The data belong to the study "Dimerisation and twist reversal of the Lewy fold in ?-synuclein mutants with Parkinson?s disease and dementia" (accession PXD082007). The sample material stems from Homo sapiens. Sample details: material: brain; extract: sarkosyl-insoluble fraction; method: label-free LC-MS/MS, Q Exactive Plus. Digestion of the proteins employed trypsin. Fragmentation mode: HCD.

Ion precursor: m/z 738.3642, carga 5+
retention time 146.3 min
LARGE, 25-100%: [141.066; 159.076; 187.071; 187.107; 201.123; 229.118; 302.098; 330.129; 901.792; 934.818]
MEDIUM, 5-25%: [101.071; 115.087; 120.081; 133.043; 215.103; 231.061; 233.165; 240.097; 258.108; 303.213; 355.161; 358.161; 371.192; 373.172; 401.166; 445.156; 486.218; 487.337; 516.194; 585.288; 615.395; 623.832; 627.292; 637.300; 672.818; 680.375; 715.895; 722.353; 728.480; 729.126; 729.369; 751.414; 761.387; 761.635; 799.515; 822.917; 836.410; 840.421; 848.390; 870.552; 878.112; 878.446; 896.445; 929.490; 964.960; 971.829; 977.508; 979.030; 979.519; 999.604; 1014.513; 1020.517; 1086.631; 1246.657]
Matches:
  ADDVDLEQVANETHGHVGADLAALC(+57.02)SEAALQAIRK | 99%
Modifications: carbamidomethylation on C25 | Formula: C154H251N47O56S | Explained intensity: 76% | Backbone bonds with an ion: 23 of 34 | Protein: Transitional endoplasmic reticulum ATPase (VCP, P55072) | Location: 391-425 | Peptide ends: one end was not made by the enzyme | Order not shown by the fragments: A1-D2, N11-H16, G18-L21, A32-I33, R34-K35
What each peak is: 101.071 -> imm. Q, 133.043 -> imm. C(cam), 159.076 -> a(2), 187.071 -> b(2), 187.107 -> int. DV-CO, 201.123 -> int. DL-CO, 215.103 -> int. DV, 229.118 -> int. DL, 231.061 -> int. DD, 240.097 -> int. EQ-H2O, 258.108 -> int. EQ, 302.098 -> b(3), 303.213 -> y(2), 330.129 -> int. DDV, 358.161 -> int. DLE, 371.192 -> int. LEQ, 373.172 -> a(4), 401.166 -> b(4), 445.156 -> int. DDVD, 486.218 -> int. DLEQ, 487.337 -> y(4), 516.194 -> b(5), 615.395 -> y(5), 623.832 -> y(11)++, 680.375 -> y(12)++, 715.895 -> y(13)++, 728.480 -> y(6), 751.414 -> y(14)++, 799.515 -> y(7), 870.552 -> y(8), 878.112 -> y(25)+++, 878.446 -> y(25)+++ iso1, 901.792 -> y(26)+++, 929.490 -> y(18)++, 934.818 -> y(27)+++, 977.508 -> y(28)+++, 979.030 -> y(19)++, 999.604 -> y(9), 1020.517 -> y(29)+++, 1086.631 -> y(10), 1246.657 -> y(11)